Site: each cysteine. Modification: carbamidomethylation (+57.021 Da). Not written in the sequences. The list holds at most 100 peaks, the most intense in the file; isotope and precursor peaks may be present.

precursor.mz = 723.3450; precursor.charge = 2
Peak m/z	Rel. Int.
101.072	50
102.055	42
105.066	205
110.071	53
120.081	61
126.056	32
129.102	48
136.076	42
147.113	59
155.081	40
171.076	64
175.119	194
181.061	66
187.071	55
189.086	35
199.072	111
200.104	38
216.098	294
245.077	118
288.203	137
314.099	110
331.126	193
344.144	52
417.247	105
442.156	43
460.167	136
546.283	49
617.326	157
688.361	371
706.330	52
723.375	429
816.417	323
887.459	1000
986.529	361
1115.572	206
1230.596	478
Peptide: SQDEVAQAAEELR
ID confidence: 99%
Mods: none
Calculated mass: 1444.6794 Da
Backbone bonds with an ion: 11 of 12
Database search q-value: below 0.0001
Protein: Collagen alpha-6(VI) chain (Col6a6, Q8C6K9)
Species: Mus musculus
Annotation: 887.459 -> y8 | 1230.596 -> y11 | 688.361 -> y6 | 986.529 -> y9 | 816.417 -> y7 | 216.098 -> b2 | 1115.572 -> y10 | 175.119 -> y1 | 331.126 -> b3 | 617.326 -> y5 | 288.203 -> y2 | 460.167 -> b4 | 245.077 -> int DE | 199.072 -> b2-NH3 | 314.099 -> b3-NH3 | 417.247 -> y3 | 344.144 -> int DEV | 101.072 -> Q immonium | 546.283 -> y4 | 442.156 -> b4-H2O | 102.055 -> E immonium | 200.104 -> int AQ

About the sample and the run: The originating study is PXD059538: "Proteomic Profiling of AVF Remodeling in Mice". Organism of origin: Mus musculus. Experimental condition: material: inferior vena cava tissue; time: postoperative day 7. Digested with trypsin. Mass spectrometer: Q Exactive HF.